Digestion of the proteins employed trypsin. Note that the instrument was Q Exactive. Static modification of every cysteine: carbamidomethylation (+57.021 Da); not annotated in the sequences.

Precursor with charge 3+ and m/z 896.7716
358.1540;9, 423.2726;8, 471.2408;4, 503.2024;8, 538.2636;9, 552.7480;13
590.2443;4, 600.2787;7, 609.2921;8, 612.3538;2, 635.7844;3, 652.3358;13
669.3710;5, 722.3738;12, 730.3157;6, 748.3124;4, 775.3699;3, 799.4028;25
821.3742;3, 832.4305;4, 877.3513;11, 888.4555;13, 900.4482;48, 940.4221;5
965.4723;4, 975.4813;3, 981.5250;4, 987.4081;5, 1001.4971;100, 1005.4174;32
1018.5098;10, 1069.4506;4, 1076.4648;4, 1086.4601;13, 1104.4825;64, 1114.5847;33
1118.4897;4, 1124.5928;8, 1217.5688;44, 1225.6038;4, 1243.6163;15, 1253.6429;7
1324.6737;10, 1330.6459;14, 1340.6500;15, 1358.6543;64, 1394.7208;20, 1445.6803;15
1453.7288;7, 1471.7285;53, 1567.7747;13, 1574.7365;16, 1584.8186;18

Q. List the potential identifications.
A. SKDSGDGTEQVLLDELTTFNDYIK
Match confidence: near certain

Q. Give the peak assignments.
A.
552.7480,b11++
590.2443,b6
600.2787,b12-H2O++
609.2921,b12++
652.3358,y5
748.3124,b8
799.4028,y6
877.3513,b9
900.4482,y7
987.4081,b10-H2O
1001.4971,y8
1005.4174,b10
1086.4601,b11-H2O
1104.4825,b11
1114.5847,y9
1217.5688,b12
1225.6038,y10-H2O
1243.6163,y10
1330.6459,b13
1340.6500,y11-H2O
1358.6543,y11
1445.6803,b14
1453.7288,y12-H2O
1471.7285,y12
1567.7747,y13-NH3
1574.7365,b15
1584.8186,y13

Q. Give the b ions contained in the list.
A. b6, b8, b9, b10, b11, b12, b13, b14 and b15.

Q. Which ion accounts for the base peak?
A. For m/z 1001.4971, the assignment is y8: the last 8 residues (TTFNDYIK), charge 1+.

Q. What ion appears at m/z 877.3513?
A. mz=877.3513; ion=b9; description=the first 9 residues (SKDSGDGTE), charge 1+

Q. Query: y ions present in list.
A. y5, y6, y7, y8, y9, y10, y11, y12 and y13.